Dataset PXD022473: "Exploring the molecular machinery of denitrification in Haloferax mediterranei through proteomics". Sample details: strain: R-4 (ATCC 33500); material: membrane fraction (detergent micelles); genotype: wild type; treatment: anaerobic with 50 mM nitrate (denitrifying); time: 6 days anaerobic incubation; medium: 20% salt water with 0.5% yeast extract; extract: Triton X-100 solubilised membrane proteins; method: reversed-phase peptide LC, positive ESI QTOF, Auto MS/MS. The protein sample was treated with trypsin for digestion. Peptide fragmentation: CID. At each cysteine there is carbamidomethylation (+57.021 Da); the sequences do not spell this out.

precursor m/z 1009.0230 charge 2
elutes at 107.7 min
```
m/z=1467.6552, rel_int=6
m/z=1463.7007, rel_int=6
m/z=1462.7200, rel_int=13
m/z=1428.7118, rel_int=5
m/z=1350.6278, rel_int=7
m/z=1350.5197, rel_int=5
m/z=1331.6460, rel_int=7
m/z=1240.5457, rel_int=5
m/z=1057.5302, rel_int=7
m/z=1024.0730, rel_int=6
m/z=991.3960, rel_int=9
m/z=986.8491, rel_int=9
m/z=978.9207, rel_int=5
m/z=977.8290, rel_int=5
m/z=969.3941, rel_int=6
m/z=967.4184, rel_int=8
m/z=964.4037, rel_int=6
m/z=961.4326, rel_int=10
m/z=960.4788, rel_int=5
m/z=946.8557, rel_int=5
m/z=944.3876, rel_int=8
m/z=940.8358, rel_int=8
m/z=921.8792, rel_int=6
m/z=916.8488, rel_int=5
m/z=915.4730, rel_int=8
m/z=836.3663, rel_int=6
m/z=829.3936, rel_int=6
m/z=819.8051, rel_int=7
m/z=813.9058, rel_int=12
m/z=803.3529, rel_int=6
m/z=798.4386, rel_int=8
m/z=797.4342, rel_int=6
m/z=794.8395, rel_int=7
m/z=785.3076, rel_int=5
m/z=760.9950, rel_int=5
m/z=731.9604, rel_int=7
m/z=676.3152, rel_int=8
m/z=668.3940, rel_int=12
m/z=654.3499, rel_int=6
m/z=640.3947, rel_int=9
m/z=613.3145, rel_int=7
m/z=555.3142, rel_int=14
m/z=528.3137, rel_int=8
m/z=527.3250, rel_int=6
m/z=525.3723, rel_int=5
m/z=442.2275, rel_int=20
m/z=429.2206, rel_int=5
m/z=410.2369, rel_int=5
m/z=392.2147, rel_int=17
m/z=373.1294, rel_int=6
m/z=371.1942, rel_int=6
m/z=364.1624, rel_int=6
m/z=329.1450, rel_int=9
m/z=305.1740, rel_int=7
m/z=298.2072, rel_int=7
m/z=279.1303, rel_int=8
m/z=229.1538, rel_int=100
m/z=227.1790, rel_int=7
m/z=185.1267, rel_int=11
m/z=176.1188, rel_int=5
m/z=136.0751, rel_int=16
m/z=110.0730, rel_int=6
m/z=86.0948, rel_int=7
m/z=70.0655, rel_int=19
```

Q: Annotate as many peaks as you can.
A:
229.1538	y2
392.2147	y3
798.4386	y7
1057.5302	y10
1462.7200	y13
185.1267	b2
371.1942	b4
442.2275	b5
555.3142	b6
668.3940	b7
797.4342	b8
1331.6460	y12-H2O
70.0655	Imm-P
86.0948	Imm-L/I
110.0730	Imm-H
136.0751	Imm-Y

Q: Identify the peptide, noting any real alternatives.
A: ALDAALLEYGDSLGHVYPL
Assignment confidence: 99%
Other possibilities: -

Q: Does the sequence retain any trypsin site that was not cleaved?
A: Missed cleavages: none.